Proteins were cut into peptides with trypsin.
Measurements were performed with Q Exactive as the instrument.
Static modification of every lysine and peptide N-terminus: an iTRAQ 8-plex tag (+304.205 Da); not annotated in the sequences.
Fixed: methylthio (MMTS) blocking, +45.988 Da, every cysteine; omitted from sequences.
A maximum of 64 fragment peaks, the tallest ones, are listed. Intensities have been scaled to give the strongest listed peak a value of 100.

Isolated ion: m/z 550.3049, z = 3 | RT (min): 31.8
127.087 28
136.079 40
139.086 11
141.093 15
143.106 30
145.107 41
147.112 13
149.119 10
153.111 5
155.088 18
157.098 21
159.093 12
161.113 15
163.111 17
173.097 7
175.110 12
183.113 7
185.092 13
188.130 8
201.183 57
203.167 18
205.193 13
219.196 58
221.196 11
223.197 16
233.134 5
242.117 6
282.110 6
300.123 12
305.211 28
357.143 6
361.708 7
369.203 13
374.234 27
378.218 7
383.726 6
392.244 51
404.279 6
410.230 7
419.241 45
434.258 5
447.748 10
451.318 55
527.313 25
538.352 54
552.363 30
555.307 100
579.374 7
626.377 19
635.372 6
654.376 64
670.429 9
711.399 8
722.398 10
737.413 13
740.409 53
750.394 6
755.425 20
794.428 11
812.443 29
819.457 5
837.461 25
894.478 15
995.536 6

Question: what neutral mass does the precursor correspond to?
The expression (m/z − 1.00728) × 3 evaluates to 1647.893 Da.

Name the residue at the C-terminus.
The residue is lysine (K).

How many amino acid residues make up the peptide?
10 residues.

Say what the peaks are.
451.32 (y1); 538.35 (y2); 740.41 (y4); 837.46 (y5); 894.48 (y6); 447.75 (y6^2); 995.54 (y7); 392.24 (b1); 555.31 (b2); 654.38 (b3); 755.43 (b4); 812.44 (b5); 635.37 (y3-H2O); 722.40 (y4-H2O); 819.46 (y5-H2O); 410.23 (y5-H2O^2); 737.41 (b4-H2O); 794.43 (b5-H2O); 527.31 (a2); 626.38 (a3); 157.10 (internal PS-CO); 185.09 (internal PS); 357.14 (internal GPSD); 305.21 (intact tag)

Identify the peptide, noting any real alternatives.
1. SYVTGPSDSK, 99%

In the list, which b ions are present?
b1, b2, b3, b4 and b5.

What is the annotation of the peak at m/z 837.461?
Identity of m/z 837.461: y5 - the last 5 residues (PSDSK), charge 1+.

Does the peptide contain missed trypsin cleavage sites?
No site was missed.

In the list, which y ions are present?
y1, y2, y4, y5, y6 and y7.